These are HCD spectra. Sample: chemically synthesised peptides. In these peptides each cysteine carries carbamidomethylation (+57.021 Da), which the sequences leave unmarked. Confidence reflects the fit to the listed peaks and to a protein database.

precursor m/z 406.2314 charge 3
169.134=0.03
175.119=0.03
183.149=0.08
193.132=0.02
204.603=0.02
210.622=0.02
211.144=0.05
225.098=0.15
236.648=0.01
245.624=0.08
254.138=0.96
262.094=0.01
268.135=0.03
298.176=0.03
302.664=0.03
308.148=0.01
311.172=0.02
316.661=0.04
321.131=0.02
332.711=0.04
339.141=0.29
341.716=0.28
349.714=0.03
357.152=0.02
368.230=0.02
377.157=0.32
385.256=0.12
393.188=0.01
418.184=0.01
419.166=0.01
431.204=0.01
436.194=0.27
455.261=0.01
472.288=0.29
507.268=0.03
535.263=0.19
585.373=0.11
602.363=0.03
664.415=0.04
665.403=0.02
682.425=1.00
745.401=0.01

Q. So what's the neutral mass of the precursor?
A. M = (m/z − 1.00728) × 3 = 1215.672 Da.

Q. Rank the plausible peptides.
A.
  SHNPVPLSPLR (near certain, 99%)

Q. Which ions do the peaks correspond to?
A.
mz,ion
682.43,y6
472.29,y4
339.14,b3
341.72,y6++
436.19,b4
535.26,b5
225.10,b2
385.26,y3
585.37,y5
183.15,PL-CO internal
211.14,PL internal
316.66,b6++
664.42,y6-H2O
332.71,y6-H2O++
268.14,b5++
507.27,a5
175.12,y1
298.18,PLS internal
193.13,y3++
368.23,y3-NH3
665.40,y6-NH3
311.17,NPV internal
321.13,b3-H2O
419.17,b4-NH3
236.65,y4++
455.26,y4-NH3
418.18,b4-H2O
745.40,b7
308.15,b6-NH3++

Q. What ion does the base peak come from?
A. Peak m/z 682.425 -> y6: the last 6 residues (PLSPLR), charge 1+.

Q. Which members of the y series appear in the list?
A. y1, y3, y4, y5 and y6.

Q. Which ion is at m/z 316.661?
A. What appears at m/z 316.661 is b6++, namely the first 6 residues (SHNPVP), charge 2+.